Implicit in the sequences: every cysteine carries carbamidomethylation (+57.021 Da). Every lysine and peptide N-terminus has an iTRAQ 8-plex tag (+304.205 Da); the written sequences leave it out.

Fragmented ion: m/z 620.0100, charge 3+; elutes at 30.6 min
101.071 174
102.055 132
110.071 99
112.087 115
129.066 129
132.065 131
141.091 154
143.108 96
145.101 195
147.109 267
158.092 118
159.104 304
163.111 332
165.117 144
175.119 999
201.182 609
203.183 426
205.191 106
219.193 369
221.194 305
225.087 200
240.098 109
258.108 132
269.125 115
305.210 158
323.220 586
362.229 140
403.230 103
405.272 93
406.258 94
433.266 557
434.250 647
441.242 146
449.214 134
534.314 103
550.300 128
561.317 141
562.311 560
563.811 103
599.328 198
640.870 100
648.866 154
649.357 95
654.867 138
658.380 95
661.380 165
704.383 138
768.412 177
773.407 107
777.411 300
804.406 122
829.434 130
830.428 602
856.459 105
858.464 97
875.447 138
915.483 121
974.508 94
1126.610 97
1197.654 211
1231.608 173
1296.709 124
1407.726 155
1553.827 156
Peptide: EQVNSMVDISK (prob. 40%)
Neutral mass: 1857.008 Da
Fragment matches:
101.071 174 immonium Q
102.055 132 immonium E
110.071 99 n/a
112.087 115 n/a
129.066 129 n/a
132.065 131 n/a
141.091 154 n/a
143.108 96 n/a
145.101 195 n/a
147.109 267 n/a
158.092 118 n/a
159.104 304 n/a
163.111 332 n/a
165.117 144 n/a
175.119 999 n/a
201.182 609 n/a
203.183 426 n/a
205.191 106 n/a
219.193 369 n/a
221.194 305 n/a
225.087 200 n/a
240.098 109 n/a
258.108 132 n/a
269.125 115 n/a
305.210 158 intact tag
323.220 586 n/a
362.229 140 n/a
403.230 103 n/a
405.272 93 n/a
406.258 94 a1
433.266 557 y5^2
434.250 647 b1
441.242 146 n/a
449.214 134 n/a
534.314 103 a2
550.300 128 n/a
561.317 141 n/a
562.311 560 b2
563.811 103 n/a
599.328 198 y8^2
640.870 100 n/a
648.866 154 y9^2
649.357 95 n/a
654.867 138 n/a
658.380 95 n/a
661.380 165 b3
704.383 138 y10-NH3^2
768.412 177 n/a
773.407 107 n/a
777.411 300 n/a
804.406 122 n/a
829.434 130 n/a
830.428 602 n/a
856.459 105 n/a
858.464 97 n/a
875.447 138 n/a
915.483 121 n/a
974.508 94 n/a
1126.610 97 n/a
1197.654 211 y8
1231.608 173 n/a
1296.709 124 y9
1407.726 155 b10
1553.827 156 n/a

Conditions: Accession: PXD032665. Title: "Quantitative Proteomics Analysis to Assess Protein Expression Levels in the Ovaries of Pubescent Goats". Organism(s): Capra hircus. Experimental condition: strain: Anhui white goat; material: ovary; itraq mix: prepubertal and pubertal ovaries. For digestion, trypsin was used. What were the spectra measured on? Q Exactive HF.